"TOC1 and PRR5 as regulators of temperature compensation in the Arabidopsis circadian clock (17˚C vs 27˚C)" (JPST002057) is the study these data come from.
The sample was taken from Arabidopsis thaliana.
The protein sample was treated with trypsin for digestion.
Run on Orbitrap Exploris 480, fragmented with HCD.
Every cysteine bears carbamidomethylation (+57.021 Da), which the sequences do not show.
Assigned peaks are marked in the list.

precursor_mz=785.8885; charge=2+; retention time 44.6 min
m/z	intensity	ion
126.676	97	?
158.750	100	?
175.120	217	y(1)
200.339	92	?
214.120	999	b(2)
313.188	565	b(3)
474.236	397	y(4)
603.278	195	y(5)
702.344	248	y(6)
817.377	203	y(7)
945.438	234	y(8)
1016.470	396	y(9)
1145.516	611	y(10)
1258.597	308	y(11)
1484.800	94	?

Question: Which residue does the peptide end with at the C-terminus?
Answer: R, that is, arginine.

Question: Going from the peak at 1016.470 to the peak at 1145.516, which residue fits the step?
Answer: Here the gap is 129.046, a match for glutamate (E) with its residue mass of 129.043.

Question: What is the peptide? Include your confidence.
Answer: VNVIEAQDVEPSDR
Posterior probability: 99%

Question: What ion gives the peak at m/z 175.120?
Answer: Ion y(1) is the peak at m/z 175.120: the last residue (R), charge 1+.

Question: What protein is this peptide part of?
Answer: FT-interacting protein 1 (FTIP1, Q9FL59), residues 221 to 234.

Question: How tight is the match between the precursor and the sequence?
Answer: Expected m/z 785.8890; deviation -0.6 ppm.

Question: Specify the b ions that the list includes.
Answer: b2 and b3.